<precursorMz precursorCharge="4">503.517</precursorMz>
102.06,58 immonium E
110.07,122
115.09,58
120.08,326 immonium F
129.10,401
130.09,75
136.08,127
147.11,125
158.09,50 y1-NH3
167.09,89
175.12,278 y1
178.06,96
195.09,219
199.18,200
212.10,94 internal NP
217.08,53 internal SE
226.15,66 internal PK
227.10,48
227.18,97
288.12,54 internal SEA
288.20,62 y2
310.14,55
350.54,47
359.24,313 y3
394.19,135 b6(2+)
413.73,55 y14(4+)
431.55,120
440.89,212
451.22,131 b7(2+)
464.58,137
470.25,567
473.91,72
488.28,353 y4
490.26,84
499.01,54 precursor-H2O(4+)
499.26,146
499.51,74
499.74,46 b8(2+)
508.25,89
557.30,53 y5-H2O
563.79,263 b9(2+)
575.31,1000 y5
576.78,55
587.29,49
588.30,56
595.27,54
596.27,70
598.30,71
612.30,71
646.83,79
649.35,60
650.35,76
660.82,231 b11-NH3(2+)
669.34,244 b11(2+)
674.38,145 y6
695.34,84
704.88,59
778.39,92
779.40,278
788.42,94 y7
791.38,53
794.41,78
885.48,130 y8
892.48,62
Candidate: FPDRRDNPKPNVSEALR 0.99
Modified residues: none; Cleavages seen: 12 of 16; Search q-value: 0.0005; Protein match: Alpha-ketoglutarate dehydrogenase component 4 (KGD4, P82909); Order not shown by the fragments: F1-D3, R4-D6

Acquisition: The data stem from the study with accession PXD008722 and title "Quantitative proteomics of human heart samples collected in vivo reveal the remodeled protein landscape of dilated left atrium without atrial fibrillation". Material from Homo sapiens was analysed. Conditions of this sample: material: right atrium biopsy; clinical group: mitral valve regurgitation; fraction: 10. Protease for the digest: trypsin. Spectra from Q Exactive, fragmentation method HCD.